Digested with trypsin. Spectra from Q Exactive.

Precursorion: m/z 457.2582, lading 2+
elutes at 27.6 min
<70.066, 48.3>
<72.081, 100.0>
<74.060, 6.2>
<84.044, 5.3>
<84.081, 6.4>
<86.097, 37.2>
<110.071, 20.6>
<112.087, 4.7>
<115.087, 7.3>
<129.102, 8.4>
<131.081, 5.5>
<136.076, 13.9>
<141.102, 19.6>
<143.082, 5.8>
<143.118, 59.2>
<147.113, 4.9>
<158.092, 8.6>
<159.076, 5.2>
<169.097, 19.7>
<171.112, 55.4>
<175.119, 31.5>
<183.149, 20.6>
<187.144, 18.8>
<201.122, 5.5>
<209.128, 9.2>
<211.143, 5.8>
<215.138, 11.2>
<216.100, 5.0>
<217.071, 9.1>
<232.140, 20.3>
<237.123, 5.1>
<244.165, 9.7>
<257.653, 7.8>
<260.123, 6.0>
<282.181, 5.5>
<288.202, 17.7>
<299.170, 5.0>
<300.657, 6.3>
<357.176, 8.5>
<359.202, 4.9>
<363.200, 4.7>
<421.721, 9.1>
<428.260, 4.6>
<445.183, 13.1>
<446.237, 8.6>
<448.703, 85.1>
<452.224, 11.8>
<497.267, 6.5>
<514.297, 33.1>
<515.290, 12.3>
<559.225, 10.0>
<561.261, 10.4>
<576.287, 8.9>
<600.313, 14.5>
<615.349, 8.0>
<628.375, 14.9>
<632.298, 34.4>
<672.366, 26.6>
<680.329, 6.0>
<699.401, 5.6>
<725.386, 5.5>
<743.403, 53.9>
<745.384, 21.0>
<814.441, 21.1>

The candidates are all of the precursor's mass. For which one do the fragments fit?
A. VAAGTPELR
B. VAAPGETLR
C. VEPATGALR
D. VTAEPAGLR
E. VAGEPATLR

Select A (VAAGTPELR). A count of matched b and y ions gives 11 for A, 6 for B, 3 for C, 4 for D and 6 for E.

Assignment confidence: 0.99
Assigned peaks: 175.12 y1; 288.20 y2; 514.30 y4; 257.65 y4++; 615.35 y5; 672.37 y6; 743.40 y7; 814.44 y8; 171.11 b2; 299.17 b4; 497.27 b6; 158.09 y1-NH3; 725.39 y7-H2O; 363.20 y7-H2O++; 143.12 a2; 115.09 internal AA-CO; 131.08 internal GT-CO; 143.08 internal AA; 159.08 internal GT; 70.07 imm(P); 72.08 imm(V); 74.06 imm(T); 84.04 imm(E-H2O); 86.10 imm(L/I); 112.09 imm(R-NH3)
Apparently also in the isolation window: APIADVDGR [z=2] - 169.10 b2; 232.14 y2; 282.18 b3; 446.24 y4; 561.26 y5; 632.30 y6; 745.38 y7